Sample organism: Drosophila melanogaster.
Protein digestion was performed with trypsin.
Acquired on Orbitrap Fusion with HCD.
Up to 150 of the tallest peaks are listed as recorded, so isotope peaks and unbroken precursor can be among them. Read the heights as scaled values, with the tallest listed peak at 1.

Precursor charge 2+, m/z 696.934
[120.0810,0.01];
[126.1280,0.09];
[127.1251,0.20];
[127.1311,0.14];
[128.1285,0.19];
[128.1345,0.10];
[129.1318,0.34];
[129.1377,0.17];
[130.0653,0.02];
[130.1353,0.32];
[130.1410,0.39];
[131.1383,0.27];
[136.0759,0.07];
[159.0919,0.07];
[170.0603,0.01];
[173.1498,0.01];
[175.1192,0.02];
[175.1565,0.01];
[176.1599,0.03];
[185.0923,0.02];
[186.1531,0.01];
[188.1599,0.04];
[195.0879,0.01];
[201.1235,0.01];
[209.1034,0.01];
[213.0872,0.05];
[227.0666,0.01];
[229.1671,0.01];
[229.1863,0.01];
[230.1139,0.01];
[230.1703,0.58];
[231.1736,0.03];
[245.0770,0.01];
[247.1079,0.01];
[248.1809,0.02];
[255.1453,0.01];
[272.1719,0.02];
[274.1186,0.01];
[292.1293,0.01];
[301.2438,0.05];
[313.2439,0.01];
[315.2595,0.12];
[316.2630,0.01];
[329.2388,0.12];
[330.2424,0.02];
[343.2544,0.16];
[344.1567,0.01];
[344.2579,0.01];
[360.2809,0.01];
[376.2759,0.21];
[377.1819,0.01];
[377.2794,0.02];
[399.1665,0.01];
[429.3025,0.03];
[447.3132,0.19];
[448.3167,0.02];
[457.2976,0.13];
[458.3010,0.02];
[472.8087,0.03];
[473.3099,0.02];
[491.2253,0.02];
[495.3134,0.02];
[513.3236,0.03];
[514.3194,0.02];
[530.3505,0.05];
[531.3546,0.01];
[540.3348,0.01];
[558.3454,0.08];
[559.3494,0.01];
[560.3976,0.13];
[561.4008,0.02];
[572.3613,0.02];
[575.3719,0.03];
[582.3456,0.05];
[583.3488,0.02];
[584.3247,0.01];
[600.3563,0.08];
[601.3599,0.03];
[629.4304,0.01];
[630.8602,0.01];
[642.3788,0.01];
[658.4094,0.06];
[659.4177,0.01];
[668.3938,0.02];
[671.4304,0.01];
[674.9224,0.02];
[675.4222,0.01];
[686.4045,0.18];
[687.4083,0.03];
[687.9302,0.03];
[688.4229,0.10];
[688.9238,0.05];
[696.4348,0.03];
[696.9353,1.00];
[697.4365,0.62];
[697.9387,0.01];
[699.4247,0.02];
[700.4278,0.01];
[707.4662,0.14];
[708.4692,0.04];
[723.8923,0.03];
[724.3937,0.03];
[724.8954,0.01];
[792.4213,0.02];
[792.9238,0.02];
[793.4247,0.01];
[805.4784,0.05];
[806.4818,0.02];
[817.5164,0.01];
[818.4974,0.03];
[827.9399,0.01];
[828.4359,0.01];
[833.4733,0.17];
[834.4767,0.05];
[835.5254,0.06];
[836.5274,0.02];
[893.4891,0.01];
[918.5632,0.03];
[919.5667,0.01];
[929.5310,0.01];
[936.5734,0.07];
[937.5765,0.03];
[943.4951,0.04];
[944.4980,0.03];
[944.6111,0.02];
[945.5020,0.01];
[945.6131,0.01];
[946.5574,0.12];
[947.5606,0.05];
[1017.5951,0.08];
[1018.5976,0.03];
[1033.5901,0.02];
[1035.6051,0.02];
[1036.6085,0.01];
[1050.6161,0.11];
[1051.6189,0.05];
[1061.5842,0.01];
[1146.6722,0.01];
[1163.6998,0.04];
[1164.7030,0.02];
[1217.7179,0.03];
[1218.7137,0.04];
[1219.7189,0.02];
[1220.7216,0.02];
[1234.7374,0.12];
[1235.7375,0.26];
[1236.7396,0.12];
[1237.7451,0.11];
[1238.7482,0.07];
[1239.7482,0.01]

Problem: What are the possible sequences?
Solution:
1. [+229.1629]-LNTQFLAK[+229.1629]	0.99

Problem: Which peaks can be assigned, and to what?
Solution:
m/z 120.0810: imm F
m/z 126.1280: reporter
m/z 127.1251: reporter
m/z 127.1311: reporter
m/z 128.1285: reporter
m/z 128.1345: reporter
m/z 129.1318: reporter
m/z 129.1377: reporter
m/z 130.1353: reporter
m/z 130.1410: reporter
m/z 131.1383: reporter
m/z 230.1139: internal-TQ
m/z 230.1703: tag ion
m/z 231.1736: tag ion isotope
m/z 315.2595: a1
m/z 316.2630: a1 isotope
m/z 343.2544: b1
m/z 344.1567: internal-NTQ
m/z 344.2579: b1 isotope
m/z 376.2759: y1
m/z 377.1819: internal-TQF
m/z 377.2794: y1 isotope
m/z 429.3025: a2
m/z 447.3132: y2
m/z 448.3167: y2 isotope
m/z 457.2976: b2
m/z 458.3010: b2 isotope
m/z 491.2253: internal-NTQF
m/z 530.3505: a3
m/z 531.3546: a3 isotope
m/z 540.3348: b3-H2O
m/z 558.3454: b3
m/z 559.3494: b3 isotope
m/z 560.3976: y3
m/z 561.4008: y3 isotope
m/z 658.4094: a4
m/z 659.4177: a4 isotope
m/z 668.3938: b4-H2O
m/z 686.4045: b4
m/z 687.4083: b4 isotope
m/z 687.9302: prec-H2O²⁺
m/z 688.4229: prec-NH3²⁺
m/z 688.9238: prec-NH3²⁺ isotope
m/z 696.9353: prec²⁺
m/z 697.4365: prec²⁺ isotope
m/z 697.9387: prec²⁺ 2nd isotope
m/z 707.4662: y4
m/z 708.4692: y4 isotope
m/z 805.4784: a5
m/z 806.4818: a5 isotope
m/z 818.4974: y5-NH3
m/z 833.4733: b5
m/z 834.4767: b5 isotope
m/z 835.5254: y5
m/z 836.5274: y5 isotope
m/z 918.5632: y6-H2O
m/z 919.5667: y6-H2O isotope
m/z 929.5310: b6-NH3
m/z 936.5734: y6
m/z 937.5765: y6 isotope
m/z 946.5574: b6
m/z 947.5606: b6 isotope
m/z 1017.5951: b7
m/z 1018.5976: b7 isotope
m/z 1033.5901: y7-NH3
m/z 1050.6161: y7
m/z 1051.6189: y7 isotope

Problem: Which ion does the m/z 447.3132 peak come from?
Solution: m/z 447.3132 is identified as y2, representing the last 2 residues (AK), charge 1+.